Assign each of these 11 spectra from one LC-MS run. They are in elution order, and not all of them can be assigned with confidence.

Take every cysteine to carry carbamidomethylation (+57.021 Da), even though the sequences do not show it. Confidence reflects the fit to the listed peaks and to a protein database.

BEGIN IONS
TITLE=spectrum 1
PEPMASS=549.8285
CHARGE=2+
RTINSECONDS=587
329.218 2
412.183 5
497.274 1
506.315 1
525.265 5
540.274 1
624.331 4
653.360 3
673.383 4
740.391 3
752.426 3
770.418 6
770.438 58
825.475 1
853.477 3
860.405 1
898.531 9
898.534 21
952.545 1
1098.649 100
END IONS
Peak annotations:
* 673.383 = y6
* 770.438 = y7
* 898.534 = y8
* 506.315 = y9 2+
* 329.218 = b3
* 740.391 = b7
* 853.477 = b8
* 952.545 = b9
* 752.426 = y7-H2O
* 1098.649 = prec
* 412.183 = int(PGEQ)
* 525.265 = int(PGEQI)
* 624.331 = int(PGEQIV)
Candidates, best first:
#1 SIKPGEQIVK | secure
Measured neutral mass: 1097.642 Da

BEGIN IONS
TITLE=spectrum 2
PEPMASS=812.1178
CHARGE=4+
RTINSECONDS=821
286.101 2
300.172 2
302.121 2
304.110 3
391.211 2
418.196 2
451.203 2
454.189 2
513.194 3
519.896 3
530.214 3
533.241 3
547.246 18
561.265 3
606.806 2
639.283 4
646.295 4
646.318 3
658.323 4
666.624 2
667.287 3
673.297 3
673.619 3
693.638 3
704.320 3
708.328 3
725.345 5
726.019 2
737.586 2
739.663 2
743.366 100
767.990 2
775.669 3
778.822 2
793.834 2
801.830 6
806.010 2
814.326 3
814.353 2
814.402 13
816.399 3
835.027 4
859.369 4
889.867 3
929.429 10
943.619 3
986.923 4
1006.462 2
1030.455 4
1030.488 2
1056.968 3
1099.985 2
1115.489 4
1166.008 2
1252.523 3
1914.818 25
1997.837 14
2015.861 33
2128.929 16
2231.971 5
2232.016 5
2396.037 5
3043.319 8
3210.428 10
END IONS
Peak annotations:
* 547.246 = y5
* 646.318 = y6
* 743.366 = y7
* 814.402 = y8
* 929.429 = y9
* 1030.488 = y10
* 3043.319 = y29
* 801.830 = b14 2+
* 1914.818 = b18
* 2015.861 = b19
* 2128.929 = b20
* 835.027 = b24 3+
* 530.214 = y5-NH3
* 725.345 = y7-H2O
* 606.806 = y12-H2O 2+
* 704.320 = b7-H2O
* 1997.837 = b19-H2O
Candidates, best first:
#1 TTYEGGLHCSMVHEPSGATLSTDAPVDNNGK | probable
Measured neutral mass: 3244.442 Da

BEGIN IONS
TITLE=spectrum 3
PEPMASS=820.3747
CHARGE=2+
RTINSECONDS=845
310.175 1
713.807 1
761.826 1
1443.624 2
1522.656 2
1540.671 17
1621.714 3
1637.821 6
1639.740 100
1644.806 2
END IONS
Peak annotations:
* 310.175 = y2
* 1443.624 = y12
* 1540.671 = y13
* 713.807 = y12-NH3 2+
* 1522.656 = y13-H2O
* 761.826 = y13-H2O 2+
* 1639.740 = prec
Candidates, best first:
#1 VPQTDCAANMELYK | uncertain
Measured neutral mass: 1638.735 Da

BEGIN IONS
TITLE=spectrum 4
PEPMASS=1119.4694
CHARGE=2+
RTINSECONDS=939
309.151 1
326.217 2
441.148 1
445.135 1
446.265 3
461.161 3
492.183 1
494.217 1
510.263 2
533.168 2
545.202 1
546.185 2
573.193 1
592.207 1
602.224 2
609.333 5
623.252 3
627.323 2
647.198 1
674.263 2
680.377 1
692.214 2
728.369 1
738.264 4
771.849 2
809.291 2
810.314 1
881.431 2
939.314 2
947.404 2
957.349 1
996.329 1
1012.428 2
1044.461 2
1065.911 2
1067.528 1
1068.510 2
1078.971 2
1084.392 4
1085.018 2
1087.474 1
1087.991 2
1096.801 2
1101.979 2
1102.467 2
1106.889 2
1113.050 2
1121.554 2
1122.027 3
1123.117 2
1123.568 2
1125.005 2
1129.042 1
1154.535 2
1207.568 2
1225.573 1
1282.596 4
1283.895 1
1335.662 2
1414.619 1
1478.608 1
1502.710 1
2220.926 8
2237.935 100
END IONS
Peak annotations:
* 446.265 = y4
* 609.333 = y5
* 680.377 = y6
* 881.431 = y8
* 1067.528 = y10
* 1154.535 = y11
* 1225.573 = y12
* 1282.596 = y13
* 738.264 = b6
* 1084.392 = b10
* 1207.568 = y12-H2O
* 445.135 = b4-NH3
* 573.193 = b5-H2O
* 939.314 = b8-NH3
* 996.329 = b9-NH3
* 1087.474 = prec-CH4SO 2+
* 2237.935 = prec
Candidates, best first:
#1 TNMDEFAM[Oxidation]GASGENSAYGITR | probable
Measured neutral mass: 2236.924 Da

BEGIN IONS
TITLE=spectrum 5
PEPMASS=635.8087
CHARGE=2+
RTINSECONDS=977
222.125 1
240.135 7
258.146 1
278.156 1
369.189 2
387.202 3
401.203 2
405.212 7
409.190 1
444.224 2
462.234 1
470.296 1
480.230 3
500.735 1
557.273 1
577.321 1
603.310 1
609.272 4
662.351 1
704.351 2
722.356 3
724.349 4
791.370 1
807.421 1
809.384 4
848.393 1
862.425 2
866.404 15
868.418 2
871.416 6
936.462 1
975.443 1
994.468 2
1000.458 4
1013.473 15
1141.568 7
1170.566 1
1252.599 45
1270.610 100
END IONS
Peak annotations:
* 278.156 = y2
* 409.190 = y3
* 480.230 = y4
* 609.272 = y5
* 722.356 = y6
* 809.384 = y7
* 866.404 = y8
* 1013.473 = y9
* 1141.568 = y10
* 258.146 = b2
* 405.212 = b3
* 462.234 = b4
* 662.351 = b6
* 862.425 = b8
* 704.351 = y6-H2O
* 791.370 = y7-H2O
* 848.393 = y8-H2O
* 240.135 = b2-H2O
* 387.202 = b3-H2O
* 444.224 = b4-H2O
* 975.443 = b9-H2O
* 1270.610 = prec
* 401.203 = int(SLEA)
Candidates, best first:
#1 EKFGSLEAMMK | secure
Measured neutral mass: 1269.603 Da

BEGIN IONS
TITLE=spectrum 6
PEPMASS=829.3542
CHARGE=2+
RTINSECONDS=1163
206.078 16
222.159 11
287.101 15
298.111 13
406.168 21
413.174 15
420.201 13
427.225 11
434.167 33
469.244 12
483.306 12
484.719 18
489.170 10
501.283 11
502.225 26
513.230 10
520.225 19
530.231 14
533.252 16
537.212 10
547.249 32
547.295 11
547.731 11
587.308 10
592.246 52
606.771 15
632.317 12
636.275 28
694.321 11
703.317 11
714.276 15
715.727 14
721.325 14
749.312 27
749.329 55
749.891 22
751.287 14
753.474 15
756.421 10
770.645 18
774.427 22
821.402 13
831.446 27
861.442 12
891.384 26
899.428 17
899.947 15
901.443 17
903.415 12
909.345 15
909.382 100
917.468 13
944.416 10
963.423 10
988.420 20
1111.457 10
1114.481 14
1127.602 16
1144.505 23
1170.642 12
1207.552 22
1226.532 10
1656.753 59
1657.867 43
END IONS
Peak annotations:
* 420.201 = y3
* 592.246 = y5
* 909.382 = y8
* 1111.457 = y9
* 287.101 = b3
* 434.167 = b4
* 547.249 = b5
* 749.329 = b6
* 903.415 = b8
* 891.384 = y8-H2O
* 547.731 = y9-NH3 2+
* 530.231 = b5-NH3
* 406.168 = a4
* 721.325 = a6
Candidates, best first:
#1 DGNFIW[Oxidation]PGYGDNMR | secure
Measured neutral mass: 1656.694 Da

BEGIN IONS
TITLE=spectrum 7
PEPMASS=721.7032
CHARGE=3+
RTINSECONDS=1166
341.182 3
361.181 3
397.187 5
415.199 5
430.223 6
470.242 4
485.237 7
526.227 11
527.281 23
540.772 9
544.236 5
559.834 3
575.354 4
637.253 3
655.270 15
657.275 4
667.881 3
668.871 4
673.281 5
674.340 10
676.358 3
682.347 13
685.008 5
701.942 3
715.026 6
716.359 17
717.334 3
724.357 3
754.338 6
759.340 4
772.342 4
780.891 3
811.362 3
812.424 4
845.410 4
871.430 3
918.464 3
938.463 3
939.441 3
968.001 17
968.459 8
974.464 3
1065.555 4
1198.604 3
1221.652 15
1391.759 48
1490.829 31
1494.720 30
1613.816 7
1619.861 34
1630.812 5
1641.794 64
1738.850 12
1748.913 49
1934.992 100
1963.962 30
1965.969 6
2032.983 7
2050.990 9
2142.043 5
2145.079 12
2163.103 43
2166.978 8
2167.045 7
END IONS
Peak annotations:
* 575.354 = y5
* 1065.555 = y9
* 1221.652 = y10
* 667.881 = y11 2+
* 1391.759 = y12
* 1490.829 = y13
* 1619.861 = y14
* 1748.913 = y15
* 1934.992 = y16
* 968.001 = y16 2+
* 415.199 = b3
* 544.236 = b4
* 673.281 = b5
* 772.342 = b6
* 845.410 = b14 2+
* 397.187 = b3-H2O
* 526.227 = b4-H2O
* 655.270 = b5-H2O
* 754.338 = b6-H2O
* 811.362 = b7-H2O
* 540.772 = b9-H2O 2+
* 2163.103 = prec
Candidates, best first:
#1 EVWEEVGLRPTEYTIVSR | secure
Measured neutral mass: 2162.088 Da

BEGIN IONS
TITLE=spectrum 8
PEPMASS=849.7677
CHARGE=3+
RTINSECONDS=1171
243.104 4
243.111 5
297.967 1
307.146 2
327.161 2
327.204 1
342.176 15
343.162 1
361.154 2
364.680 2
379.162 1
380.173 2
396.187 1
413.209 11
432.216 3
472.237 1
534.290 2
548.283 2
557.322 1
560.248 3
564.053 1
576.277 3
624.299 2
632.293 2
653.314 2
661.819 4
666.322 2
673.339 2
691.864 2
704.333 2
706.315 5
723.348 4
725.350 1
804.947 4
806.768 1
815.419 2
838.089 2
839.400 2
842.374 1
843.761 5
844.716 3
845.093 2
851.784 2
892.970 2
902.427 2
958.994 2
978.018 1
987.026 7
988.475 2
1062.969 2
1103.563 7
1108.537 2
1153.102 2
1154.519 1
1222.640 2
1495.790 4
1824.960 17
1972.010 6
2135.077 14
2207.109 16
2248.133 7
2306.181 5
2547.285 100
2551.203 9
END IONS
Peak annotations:
* 432.216 = y4
* 632.293 = y6
* 902.427 = y9
* 1495.790 = y14
* 804.947 = y15 2+
* 1824.960 = y17
* 1972.010 = y18
* 2135.077 = y19
* 1103.563 = y20 2+
* 1153.102 = y21 2+
* 243.111 = b2
* 342.176 = b3
* 413.209 = b4
* 576.277 = b5
* 723.348 = b6
* 661.819 = b11 2+
* 343.162 = y7-H2O 2+
* 978.018 = y18-NH3 2+
* 396.187 = b4-NH3
* 706.315 = b6-NH3
* 653.314 = b11-NH3 2+
* 548.283 = a5
* 843.761 = prec-H2O 3+
* 2547.285 = prec
Candidates, best first:
#1 NQVAYFESINRPLIAQAEAADAR | secure
Measured neutral mass: 2546.281 Da

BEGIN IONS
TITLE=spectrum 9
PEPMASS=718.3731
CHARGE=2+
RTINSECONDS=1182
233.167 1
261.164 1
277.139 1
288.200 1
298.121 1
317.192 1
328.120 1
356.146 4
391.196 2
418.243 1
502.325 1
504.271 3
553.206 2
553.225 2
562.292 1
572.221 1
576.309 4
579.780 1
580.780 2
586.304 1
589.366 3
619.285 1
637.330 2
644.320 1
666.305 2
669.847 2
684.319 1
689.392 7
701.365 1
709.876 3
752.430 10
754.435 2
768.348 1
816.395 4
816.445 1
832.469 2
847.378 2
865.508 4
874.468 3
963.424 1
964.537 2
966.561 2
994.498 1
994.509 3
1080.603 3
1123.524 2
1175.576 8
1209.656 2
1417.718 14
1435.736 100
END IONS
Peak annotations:
* 317.192 = y3
* 418.243 = y4
* 576.309 = y6
* 689.392 = y7
* 874.468 = y9
* 1175.576 = y11
* 619.285 = b5
* 579.780 = y11-NH3 2+
* 233.167 = a2
* 1435.736 = prec
Candidates, best first:
#1 LFWDGQLASTAAR | probable
Measured neutral mass: 1434.732 Da

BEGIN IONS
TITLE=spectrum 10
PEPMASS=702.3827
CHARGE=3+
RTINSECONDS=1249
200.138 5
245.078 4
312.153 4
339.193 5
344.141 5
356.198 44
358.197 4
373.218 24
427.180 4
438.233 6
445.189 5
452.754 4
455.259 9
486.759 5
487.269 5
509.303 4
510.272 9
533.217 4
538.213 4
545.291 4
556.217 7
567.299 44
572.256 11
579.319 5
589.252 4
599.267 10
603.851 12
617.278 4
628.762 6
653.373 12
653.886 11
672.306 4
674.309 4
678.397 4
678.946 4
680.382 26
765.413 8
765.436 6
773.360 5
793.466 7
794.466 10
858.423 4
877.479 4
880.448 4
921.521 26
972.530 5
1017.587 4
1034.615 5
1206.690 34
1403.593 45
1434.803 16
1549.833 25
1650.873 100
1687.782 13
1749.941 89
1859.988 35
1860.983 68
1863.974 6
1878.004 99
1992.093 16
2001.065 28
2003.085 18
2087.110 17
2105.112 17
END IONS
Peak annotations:
* 373.218 = y3
* 510.272 = y4
* 567.299 = y5
* 680.382 = y6
* 793.466 = y7
* 921.521 = y8
* 1034.615 = y9
* 1206.690 = y11
* 603.851 = y11 2+
* 1434.803 = y13
* 1549.833 = y14
* 1650.873 = y15
* 1749.941 = y16
* 1878.004 = y17
* 356.198 = b3
* 455.259 = b4
* 452.754 = y8-NH3 2+
* 1017.587 = y9-NH3
* 1859.988 = y17-H2O
* 1860.983 = y17-NH3
* 438.233 = b4-NH3
* 200.138 = a2
* 245.078 = int(DE)
* 445.189 = int(VTDE)
Candidates, best first:
#1 NIQVTDEVTALQLIGHPTR | secure
Measured neutral mass: 2104.126 Da

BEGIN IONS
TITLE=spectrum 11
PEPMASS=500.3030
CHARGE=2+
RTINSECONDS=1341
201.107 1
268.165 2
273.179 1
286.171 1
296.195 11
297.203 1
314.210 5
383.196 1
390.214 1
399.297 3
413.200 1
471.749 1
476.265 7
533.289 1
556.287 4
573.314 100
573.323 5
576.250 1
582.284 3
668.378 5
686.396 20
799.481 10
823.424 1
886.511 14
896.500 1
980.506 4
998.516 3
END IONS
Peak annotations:
* 476.265 = y4
* 573.314 = y5
* 686.396 = y6
* 799.481 = y7
* 886.511 = y8
* 556.287 = y5-NH3
* 296.195 = b3-H2O
* 268.165 = int(LPG)
Candidates, best first:
#1 LSLLPGIMR | secure
Measured neutral mass: 998.591 Da

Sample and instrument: The biological source of the sample is Akkermansia muciniphila ATCC BAA-835. Cell pellets lysed in 8 M urea, reduced, FASP alkylation and trypsin digestion, C18 ZipTip desalting; nanoElute C18 (25 cm Aurora) separation on a timsTOF Pro in positive DDA-PASEF mode; spectral counting (NSAF) quantification. Conditions of this sample: strain: ATCC BAA-835; treatment: monoculture; medium: BHI base medium; material: cell pellet; time: 24 h. The peptides come from proteins digested with trypsin. Data acquired on timsTOF Pro.